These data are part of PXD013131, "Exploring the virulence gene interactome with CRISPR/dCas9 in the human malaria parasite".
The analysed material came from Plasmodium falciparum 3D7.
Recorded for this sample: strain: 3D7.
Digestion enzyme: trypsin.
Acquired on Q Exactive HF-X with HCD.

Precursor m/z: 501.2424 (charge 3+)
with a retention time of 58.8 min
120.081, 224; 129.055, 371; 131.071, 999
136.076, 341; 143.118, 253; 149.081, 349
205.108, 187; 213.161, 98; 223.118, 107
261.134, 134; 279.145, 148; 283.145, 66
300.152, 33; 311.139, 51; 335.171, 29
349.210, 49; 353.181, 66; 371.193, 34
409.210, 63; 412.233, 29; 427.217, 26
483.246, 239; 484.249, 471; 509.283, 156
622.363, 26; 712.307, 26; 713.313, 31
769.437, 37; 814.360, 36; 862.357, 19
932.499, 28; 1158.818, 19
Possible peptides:
1) SGDYFYFIPHQK, probability 0.90
PTMs: none | Elemental formula: C73H96N16O19 | Explained intensity: 18% | Cleavages seen: 5 of 11 | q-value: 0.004 | Species: Plasmodium falciparum
Assigned peaks: immonium F = 120.081, immonium Y = 136.076, y3 = 412.233, y4 = 509.283, y5 = 622.363, y6 = 769.437, y7 = 932.499